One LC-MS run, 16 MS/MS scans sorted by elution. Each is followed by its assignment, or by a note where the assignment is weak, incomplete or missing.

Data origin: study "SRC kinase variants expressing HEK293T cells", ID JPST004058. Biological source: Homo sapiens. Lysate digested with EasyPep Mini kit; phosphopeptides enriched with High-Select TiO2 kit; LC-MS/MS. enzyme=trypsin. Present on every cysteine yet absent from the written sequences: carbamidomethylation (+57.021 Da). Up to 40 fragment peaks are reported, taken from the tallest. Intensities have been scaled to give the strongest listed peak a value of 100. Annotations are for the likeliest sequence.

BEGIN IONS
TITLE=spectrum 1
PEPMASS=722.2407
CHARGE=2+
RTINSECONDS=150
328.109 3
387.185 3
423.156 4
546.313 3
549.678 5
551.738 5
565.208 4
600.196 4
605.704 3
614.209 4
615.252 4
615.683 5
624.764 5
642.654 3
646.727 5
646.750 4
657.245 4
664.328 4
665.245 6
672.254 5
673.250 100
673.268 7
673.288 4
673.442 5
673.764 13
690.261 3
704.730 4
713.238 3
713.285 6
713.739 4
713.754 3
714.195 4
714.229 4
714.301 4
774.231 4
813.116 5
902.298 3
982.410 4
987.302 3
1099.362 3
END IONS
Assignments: y8^2 = 549.678, y9^2 = 614.209, b6 = 657.245, b8 = 987.302, y9-H3PO4^2 = 565.208, b3-H2O = 328.109, b10-H3PO4^2 = 600.196, p-H3PO4^2 = 673.250, p-H2O^2 = 713.238, p-NH3^2 = 713.739
Interpretation: SEESSHY(ph)ST(ph)EK (prob. 0.55); else SEESSHY(ph)S(ph)TEK (prob. 0.30); else SEESSHYS(ph)T(ph)EK (prob. 0.05)
The peaks do not settle the modification site.
Species: Homo sapiens

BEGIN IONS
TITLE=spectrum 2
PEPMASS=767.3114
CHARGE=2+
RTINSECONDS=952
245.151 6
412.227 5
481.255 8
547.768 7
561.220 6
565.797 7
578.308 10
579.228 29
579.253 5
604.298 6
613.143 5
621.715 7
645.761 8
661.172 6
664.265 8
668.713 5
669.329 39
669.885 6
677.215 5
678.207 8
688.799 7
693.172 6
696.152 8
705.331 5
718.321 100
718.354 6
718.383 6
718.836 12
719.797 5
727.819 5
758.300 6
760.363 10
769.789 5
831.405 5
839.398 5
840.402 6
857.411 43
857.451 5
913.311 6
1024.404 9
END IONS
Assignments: y6 = 760.363, b8 = 1024.404, y4-H3PO4 = 412.227, p-H3PO4^2 = 718.321, p-H2O^2 = 758.300
Interpretation: SQLY(ph)SDLHT(ph)PGR (prob. 0.40); else S(ph)QLYSDLHT(ph)PGR (prob. 0.15); else SQLYS(ph)DLHT(ph)PGR (prob. 0.05); else something else (prob. 0.40)
The peaks do not settle the modification site.

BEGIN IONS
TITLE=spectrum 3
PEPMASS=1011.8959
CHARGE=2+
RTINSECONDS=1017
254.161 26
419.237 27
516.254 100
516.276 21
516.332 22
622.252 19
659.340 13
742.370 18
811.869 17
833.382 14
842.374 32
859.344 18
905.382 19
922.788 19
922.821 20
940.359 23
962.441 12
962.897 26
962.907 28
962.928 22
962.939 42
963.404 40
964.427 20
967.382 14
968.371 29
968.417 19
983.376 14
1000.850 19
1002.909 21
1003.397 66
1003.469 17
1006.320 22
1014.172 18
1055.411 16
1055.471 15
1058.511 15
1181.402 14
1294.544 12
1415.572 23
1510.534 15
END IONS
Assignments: y5 = 622.252, y8 = 1181.402, b2 = 254.161, b4 = 516.254, b7 = 842.374, p-H3PO4^2 = 962.907, p-NH3^2 = 1003.397, p-H3PO4^2 iso1 = 963.404
Interpretation: RPFDPNDRCY(ph)ECGEK (prob. 0.90)
Elemental formula: C80H120N25O31PS2 | Species: Homo sapiens | Order taken from the database: R1-P2, F3-D4, P5-D7, R8-Y10, E11-K15

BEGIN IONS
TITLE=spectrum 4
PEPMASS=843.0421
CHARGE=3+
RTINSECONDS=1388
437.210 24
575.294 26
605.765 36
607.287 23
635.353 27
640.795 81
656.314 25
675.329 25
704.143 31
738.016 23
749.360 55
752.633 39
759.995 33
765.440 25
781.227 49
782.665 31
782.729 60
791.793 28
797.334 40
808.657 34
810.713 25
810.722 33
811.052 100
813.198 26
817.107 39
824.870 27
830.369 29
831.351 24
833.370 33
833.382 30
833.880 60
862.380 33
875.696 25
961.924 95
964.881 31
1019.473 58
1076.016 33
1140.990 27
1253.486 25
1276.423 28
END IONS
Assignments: y10^2 = 607.287, y14^2 = 833.382, y16^2 = 961.924, y19^3 = 749.360, b8 = 862.380, y14-NH3^2 = 824.870, b7-H3PO4 = 635.353, y14^2 iso1 = 833.880
Interpretation: GGS(ph)PIIQEPEEPSEHREESSPR (prob. 0.60); else something else (prob. 0.40)

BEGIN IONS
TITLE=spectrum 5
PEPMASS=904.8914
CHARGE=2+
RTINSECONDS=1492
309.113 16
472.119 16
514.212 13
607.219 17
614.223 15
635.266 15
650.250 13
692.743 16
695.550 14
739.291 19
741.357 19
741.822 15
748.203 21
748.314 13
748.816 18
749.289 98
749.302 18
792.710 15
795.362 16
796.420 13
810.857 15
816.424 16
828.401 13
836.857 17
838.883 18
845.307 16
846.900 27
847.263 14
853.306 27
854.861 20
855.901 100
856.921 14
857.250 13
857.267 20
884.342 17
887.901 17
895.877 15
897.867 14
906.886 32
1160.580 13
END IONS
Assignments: b6 = 650.250, p-H3PO4^2 = 855.901, p-H2O^2 = 895.877
Interpretation: NS(ph)LPASPAHQLSSS(ph)PR (prob. 0.15); else NSLPAS(ph)PAHQLSSS(ph)PR (prob. 0.15); else something else (prob. 0.70)
The peaks do not settle the modification site.

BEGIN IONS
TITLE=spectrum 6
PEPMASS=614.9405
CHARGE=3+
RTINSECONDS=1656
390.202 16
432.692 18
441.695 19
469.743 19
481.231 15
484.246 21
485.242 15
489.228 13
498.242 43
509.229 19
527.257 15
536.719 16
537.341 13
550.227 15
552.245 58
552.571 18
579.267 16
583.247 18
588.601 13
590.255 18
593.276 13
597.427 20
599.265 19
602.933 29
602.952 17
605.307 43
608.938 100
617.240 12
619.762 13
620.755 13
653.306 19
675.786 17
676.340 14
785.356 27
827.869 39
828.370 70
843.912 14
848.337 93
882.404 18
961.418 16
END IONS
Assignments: y5 = 605.307, y6 = 848.337, y7 = 961.418, y13^2 = 827.869, y13^3 = 552.245, b8 = 882.404, b8^2 = 441.695, b9^2 = 498.242, b10^2 = 619.762, b8-H2O^2 = 432.692, p-H2O^3 = 608.938, y13^2 iso1 = 828.370
Interpretation: STSHKPDEIY(ph)GMIER (prob. 0.90)
Elemental formula: C75H120N21O29PS | Species: Homo sapiens | Order taken from the database: S1-T2, S3-E8, G11-R15

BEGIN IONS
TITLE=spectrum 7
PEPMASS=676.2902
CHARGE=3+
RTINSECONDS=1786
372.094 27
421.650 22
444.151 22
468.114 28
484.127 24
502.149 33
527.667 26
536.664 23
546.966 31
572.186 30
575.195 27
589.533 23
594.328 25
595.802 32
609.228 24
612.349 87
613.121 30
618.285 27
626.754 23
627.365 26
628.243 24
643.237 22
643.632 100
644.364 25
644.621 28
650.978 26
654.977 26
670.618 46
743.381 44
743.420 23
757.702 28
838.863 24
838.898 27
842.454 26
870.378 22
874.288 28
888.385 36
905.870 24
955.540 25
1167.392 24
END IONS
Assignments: y5 = 612.349, y6 = 743.381, y7 = 842.454, y8 = 955.540, b8^2 = 536.664, y5-H2O = 594.328, y14-H3PO4^2 = 838.898, b7-H3PO4^2 = 444.151, b9-H2O = 1167.392, p-H3PO4^3 = 643.632, p-NH3^3 = 670.618
Interpretation: HDPY(ph)T(ph)PNSLVMPRPDK (prob. 0.75); else HDPY(ph)TPNS(ph)LVMPRPDK (prob. 0.10); else HDPYT(ph)PNS(ph)LVMPRPDK (prob. 0.05)
The peaks do not settle the modification site.
Species: Homo sapiens

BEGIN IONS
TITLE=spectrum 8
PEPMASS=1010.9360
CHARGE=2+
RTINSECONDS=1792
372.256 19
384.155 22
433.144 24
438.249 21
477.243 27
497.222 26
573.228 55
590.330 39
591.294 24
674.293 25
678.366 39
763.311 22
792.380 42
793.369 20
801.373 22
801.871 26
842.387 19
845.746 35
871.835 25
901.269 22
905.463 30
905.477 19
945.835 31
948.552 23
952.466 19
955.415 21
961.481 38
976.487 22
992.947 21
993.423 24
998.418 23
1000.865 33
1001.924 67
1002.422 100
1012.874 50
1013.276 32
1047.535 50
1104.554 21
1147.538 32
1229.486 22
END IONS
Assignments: y4 = 477.243, y5 = 590.330, y7 = 792.380, y8 = 905.463, y9 = 976.487, y10 = 1104.554, b5 = 573.228, b10 = 1229.486, p-H2O^2 = 1001.924, p-NH3^2 = 1002.422
Interpretation: NSENQT(ph)YQALDSLNTSR (prob. 0.75); else NSENQTY(ph)QALDSLNTSR (prob. 0.10); else something else (prob. 0.15)
The peaks do not settle the modification site.
Species: Homo sapiens

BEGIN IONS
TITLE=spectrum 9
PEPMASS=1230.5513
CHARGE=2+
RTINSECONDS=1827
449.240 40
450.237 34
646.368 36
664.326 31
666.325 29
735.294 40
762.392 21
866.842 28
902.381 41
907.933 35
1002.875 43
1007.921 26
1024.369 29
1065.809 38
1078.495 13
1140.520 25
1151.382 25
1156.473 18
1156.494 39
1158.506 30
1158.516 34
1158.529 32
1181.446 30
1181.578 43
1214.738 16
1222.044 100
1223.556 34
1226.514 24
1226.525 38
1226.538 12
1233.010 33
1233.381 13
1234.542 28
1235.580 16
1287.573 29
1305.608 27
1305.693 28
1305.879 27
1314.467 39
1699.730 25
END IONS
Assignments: y11 = 1226.525, y16 = 1699.730, b4 = 449.240, b6 = 664.326, b12 = 1234.542, b13 = 1305.608, b13-H2O = 1287.573, p-H3PO4^2 = 1181.578, p-NH3^2 = 1222.044
Interpretation: SLFTSQPSGEAEAPQTTDS(ph)PTTK (prob. 0.40); else SLFTSQPSGEAEAPQTTDSPT(ph)TK (prob. 0.05); else SLFTSQPSGEAEAPQTTDSPTT(ph)K (prob. 0.05); else something else (prob. 0.50)
The peaks do not settle the modification site.

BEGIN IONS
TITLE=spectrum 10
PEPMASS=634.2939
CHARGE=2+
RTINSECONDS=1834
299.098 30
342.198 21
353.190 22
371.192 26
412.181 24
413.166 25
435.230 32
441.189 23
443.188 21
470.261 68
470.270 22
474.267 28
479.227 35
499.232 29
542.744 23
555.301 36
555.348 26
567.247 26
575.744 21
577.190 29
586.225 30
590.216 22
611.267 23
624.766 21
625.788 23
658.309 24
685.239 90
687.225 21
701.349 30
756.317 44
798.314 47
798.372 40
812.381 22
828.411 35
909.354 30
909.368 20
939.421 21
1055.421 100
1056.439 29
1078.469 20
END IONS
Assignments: y5 = 685.239, y6 = 798.314, y8 = 1055.421, b3 = 342.198, b4 = 470.261, y7-H3PO4 = 828.411, y7-NH3 = 909.354, y8-H3PO4^2 = 479.227, y9-H2O^2 = 575.744, b7-NH3 = 812.381, p-NH3^2 = 625.788, internal LEQ = 371.192
Interpretation: VLEQIMDS(ph)PR (prob. 0.90)
Elemental formula: C50H87N14O20PS | Species: Homo sapiens | Order taken from the database: V1-L2, M6-R10

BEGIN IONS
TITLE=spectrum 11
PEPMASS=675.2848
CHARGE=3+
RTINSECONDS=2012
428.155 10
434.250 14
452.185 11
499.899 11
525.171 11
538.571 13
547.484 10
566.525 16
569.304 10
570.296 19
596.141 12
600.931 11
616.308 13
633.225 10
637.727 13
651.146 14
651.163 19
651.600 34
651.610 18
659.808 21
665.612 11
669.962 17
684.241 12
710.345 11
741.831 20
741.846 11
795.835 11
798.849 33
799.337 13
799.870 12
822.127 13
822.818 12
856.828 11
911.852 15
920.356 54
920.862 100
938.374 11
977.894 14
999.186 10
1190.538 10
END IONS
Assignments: y11^2 = 659.808, y13^2 = 798.849, y14^2 = 920.356, y15^3 = 651.600, b3 = 428.155, y14-NH3^2 = 911.852, b4-H2O = 525.171, b14-H2O^2 = 856.828, internal GQEH = 452.185, y14^2 iso1 = 920.862
Interpretation: ALY(ph)DYEGQEHDELSFK (prob. 0.60); else something else (prob. 0.40)

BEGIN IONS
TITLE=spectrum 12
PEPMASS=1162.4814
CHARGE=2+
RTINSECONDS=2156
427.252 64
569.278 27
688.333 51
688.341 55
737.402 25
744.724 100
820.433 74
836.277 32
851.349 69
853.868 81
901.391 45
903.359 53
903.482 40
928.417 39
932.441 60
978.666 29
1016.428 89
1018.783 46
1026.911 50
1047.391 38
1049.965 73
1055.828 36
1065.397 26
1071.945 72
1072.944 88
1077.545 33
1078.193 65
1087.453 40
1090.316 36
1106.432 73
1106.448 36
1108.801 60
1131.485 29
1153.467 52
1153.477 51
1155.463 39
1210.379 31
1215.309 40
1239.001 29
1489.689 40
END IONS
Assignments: y6 = 688.341, y9 = 1131.485, y20^2 = 1016.428, b12 = 1065.397, b21^2 = 1071.945, b12-H2O = 1047.391, p-H2O^2 = 1153.477
Interpretation: YEGSGEDGGAAAQS(ph)LYIANHAY (prob. 0.45); else YEGSGEDGGAAAQSLYIANHAY(ph) (prob. 0.10); else something else (prob. 0.45)
The peaks do not settle the modification site.

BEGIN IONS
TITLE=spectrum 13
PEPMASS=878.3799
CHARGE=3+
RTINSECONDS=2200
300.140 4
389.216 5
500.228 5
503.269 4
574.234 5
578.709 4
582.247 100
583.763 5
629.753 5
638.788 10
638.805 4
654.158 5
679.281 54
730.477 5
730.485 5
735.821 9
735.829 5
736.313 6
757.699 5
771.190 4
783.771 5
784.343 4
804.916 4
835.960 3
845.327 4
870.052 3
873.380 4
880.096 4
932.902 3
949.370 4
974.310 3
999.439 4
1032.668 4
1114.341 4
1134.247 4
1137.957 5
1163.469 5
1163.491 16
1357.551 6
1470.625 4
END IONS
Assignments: y9 = 1163.491, y9^2 = 582.247, y10^2 = 638.788, b10^2 = 629.753, b11 = 1357.551, b11^2 = 679.281, b12 = 1470.625, b12^2 = 735.821, b13^2 = 784.343, y18-NH3^2 = 1137.957, b16-H2O^2 = 932.902
Interpretation: IIDKEGDDY(ph)EVIPNSNFY(ph)VSR (prob. 0.30); else IIDKEGDDY(ph)EVIPNS(ph)NFYVSR (prob. 0.15); else IIDKEGDDY(ph)EVIPNSNFYVS(ph)R (prob. 0.15); else something else (prob. 0.40)
The peaks do not settle the modification site.

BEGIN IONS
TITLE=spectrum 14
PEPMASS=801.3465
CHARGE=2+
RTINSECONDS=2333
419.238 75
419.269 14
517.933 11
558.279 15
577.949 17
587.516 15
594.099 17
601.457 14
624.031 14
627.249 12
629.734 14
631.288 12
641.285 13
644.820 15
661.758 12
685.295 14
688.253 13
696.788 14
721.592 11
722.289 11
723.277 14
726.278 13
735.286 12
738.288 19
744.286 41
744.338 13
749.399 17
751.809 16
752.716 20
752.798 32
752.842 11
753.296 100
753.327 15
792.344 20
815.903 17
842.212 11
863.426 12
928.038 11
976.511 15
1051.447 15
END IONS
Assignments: y3 = 419.238, y7 = 863.426, y8 = 976.511, b6-H3PO4 = 641.285, p-H2O^2 = 792.344
Interpretation: ESQNS(ph)LDESLPFR (prob. 0.80); else ES(ph)QNSLDESLPFR (prob. 0.10)
The peaks do not settle the modification site.
Species: Homo sapiens

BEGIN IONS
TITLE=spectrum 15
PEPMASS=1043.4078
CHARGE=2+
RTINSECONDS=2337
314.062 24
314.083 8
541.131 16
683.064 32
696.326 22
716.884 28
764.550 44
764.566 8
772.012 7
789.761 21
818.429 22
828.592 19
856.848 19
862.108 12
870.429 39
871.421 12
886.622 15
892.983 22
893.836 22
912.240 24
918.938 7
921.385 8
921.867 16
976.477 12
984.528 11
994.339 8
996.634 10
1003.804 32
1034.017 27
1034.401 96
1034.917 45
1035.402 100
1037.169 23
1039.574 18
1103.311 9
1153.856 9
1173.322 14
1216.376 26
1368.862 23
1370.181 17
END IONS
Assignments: y7 = 870.429, y13^2 = 856.848, y14^2 = 921.385, b8 = 1103.311, b9 = 1216.376, p-H2O^2 = 1034.401
Interpretation: EDESY(ph)GY(ph)VLPNHMMLK (prob. 0.80); else EDES(ph)YGY(ph)VLPNHMMLK (prob. 0.10); else something else (prob. 0.10)
The peaks do not settle the modification site.
Species: Homo sapiens

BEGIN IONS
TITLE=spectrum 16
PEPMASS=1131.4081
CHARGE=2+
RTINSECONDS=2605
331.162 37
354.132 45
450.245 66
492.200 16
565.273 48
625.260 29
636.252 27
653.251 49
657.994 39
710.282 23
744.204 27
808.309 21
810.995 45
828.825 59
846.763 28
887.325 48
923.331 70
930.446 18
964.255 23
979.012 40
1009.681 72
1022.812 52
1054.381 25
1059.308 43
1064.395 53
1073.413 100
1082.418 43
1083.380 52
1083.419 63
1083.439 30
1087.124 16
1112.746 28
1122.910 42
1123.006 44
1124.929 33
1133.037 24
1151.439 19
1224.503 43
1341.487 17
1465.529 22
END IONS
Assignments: y3 = 450.245, y4 = 565.273, y5 = 808.309, y6 = 923.331, y8 = 1151.439, y10 = 1465.529, b6 = 653.251, b7 = 710.282, p-H3PO4^2 = 1082.418, p-NH3^2 = 1122.910
Interpretation: SAAEMYGSS(ph)FDLDY(ph)DFQR (prob. 0.65); else SAAEMYGS(ph)SFDLDY(ph)DFQR (prob. 0.20)
The peaks do not settle the modification site.
Species: Homo sapiens